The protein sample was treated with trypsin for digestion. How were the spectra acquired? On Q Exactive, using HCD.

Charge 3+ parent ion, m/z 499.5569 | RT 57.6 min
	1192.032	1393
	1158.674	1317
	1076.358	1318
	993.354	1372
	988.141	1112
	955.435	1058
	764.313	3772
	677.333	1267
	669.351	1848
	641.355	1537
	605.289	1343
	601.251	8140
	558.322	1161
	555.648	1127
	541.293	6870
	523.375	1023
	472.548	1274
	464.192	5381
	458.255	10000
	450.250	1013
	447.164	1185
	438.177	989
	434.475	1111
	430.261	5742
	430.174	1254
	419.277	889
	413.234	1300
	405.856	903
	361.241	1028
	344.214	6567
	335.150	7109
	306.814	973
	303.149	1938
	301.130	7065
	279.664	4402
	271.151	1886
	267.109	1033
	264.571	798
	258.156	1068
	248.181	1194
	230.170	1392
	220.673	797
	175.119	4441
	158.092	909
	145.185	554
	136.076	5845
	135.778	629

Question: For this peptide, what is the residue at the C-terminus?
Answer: Arginine, symbol R.

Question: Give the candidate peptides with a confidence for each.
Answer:
1. [+229.1629]-NNM[+15.9949]QYHEC[+57.0215]R (firm, 99%)

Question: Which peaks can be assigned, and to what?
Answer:
175.119: y1
335.150: y2
464.192: y3
601.251: y4
301.130: y4^2
764.313: y5
344.214: b1
458.255: b2
605.289: b3
158.092: y1-NH3
447.164: y3-NH3
438.177: y6-NH3^2
541.293: b3-CH4SO
669.351: b4-CH4SO
430.261: a2
267.109: internal-HE
430.174: internal-YHE
136.076: Imm-Y
230.170: cleaved tag